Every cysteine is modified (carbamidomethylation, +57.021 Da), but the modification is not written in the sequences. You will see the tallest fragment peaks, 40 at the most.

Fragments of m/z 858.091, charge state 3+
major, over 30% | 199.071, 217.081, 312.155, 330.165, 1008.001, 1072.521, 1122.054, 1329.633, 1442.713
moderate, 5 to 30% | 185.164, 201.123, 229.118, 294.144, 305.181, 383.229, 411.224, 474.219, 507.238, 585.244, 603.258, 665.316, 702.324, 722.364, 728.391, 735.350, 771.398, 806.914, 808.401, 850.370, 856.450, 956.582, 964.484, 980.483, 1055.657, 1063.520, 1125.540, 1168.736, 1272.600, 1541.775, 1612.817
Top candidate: ESLVESSEVAVIGFFKDVESDSAK
Chance of being right: 99%
Theoretical neutral mass: 2571.2592 Da | Bond coverage: 16 of 23 | Protein match: Protein disulfide-isomerase (P4HB, P07237) | Taxon: Homo sapiens
Assignments: b2-H2O at 199.071, y2-NH3 at 201.123, b2 at 217.081, int(VE) at 229.118, y3 at 305.181, b3-H2O at 312.155, b3 at 330.165, b4-H2O at 411.224, y5 at 507.238, y12^2 at 665.316, y7 at 735.350, y14^2 at 771.398, y15^2 at 806.914, y8 at 850.370, y16^2 at 856.450, y18^2 at 964.484, y19^2 at 1008.001, y20-H2O^2 at 1063.520, y20^2 at 1072.521, y21^2 at 1122.054, y10 at 1125.540, y11 at 1272.600, y12 at 1329.633, y13 at 1442.713, y14 at 1541.775, y15 at 1612.817

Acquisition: The sample was sourced from Homo sapiens. Fragmentation technique: HCD.